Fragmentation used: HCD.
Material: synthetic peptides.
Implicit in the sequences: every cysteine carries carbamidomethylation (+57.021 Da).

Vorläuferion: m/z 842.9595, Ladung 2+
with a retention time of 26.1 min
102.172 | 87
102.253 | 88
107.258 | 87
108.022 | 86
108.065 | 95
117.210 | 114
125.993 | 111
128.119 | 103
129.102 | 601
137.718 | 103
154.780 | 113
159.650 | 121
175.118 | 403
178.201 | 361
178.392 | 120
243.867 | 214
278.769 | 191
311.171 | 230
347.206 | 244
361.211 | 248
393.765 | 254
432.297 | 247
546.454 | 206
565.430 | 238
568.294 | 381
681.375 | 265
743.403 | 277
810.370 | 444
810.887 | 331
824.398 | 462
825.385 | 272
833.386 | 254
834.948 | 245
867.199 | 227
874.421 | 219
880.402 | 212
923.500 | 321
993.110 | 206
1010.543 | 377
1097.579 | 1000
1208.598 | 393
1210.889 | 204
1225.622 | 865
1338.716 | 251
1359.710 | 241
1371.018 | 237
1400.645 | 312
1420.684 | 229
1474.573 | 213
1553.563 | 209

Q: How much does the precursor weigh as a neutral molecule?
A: 1683.904 Da; that is (m/z − 1.00728) times 2.

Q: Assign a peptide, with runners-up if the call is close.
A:
1. KAFIQSSELIQHQR 99%

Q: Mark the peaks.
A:
y1	175.118
y4	568.294
y5	681.375
y7	923.500
y8	1010.543
y9	1097.579
y10	1225.622
y11	1338.716
y12²⁺	743.403
b3	347.206
y10-NH3	1208.598
b8-NH3	874.421

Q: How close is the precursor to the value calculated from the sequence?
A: The computed m/z is 842.9601; the error is therefore -0.7 ppm.

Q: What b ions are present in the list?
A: b3.

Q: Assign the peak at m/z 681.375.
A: The peak at m/z 681.375 is assigned to y5, which represents the last 5 residues (IQHQR), charge 1+.